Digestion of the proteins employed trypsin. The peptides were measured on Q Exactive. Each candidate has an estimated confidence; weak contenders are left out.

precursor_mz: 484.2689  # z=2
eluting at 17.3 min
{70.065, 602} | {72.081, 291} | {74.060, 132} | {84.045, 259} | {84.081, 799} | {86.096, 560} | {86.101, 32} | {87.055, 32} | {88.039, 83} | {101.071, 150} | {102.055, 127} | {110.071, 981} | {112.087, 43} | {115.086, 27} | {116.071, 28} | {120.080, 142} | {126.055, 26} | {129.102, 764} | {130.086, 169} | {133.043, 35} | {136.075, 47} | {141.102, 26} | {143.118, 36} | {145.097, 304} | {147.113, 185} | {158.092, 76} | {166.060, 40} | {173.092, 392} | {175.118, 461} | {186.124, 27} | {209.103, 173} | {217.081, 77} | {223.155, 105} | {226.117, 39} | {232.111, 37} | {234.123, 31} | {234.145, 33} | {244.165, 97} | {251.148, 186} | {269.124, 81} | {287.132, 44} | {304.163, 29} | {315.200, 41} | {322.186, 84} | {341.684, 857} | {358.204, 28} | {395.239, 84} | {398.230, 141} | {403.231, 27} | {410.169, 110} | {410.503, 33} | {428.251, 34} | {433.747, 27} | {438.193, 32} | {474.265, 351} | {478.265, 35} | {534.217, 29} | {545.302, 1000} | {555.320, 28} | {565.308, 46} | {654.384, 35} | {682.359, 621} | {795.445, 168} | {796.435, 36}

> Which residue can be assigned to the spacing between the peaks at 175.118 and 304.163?
The residue mass of glutamate (E) is 129.043, which matches the gap of 129.045.

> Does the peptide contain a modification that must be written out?
The answer is no.

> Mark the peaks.
  175.118 y1 +R
  304.163 y2 +E
  403.231 y3 +V
  474.265 y4 +A
  545.302 y5 +A
  682.359 y6 +H
  341.684 y6(2+)
  795.445 y7 +L
  398.230 y7(2+)
  433.747 y8(2+) +A
  173.092 b2 +TA
  565.308 b6
  158.092 y1-NH3
  287.132 y2-NH3
  74.060 a1
  145.097 a2
  209.103 int(HA)
  223.155 int(LH-CO)
  251.148 int(LH)
  322.186 int(ALH)
  72.081 imm(V)
  84.045 imm(E-H2O)
  86.096 imm(L/I)
  102.055 imm(E)
  110.071 imm(H)
  112.087 imm(R-NH3)

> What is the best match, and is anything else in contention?
TALHAAVER - 99%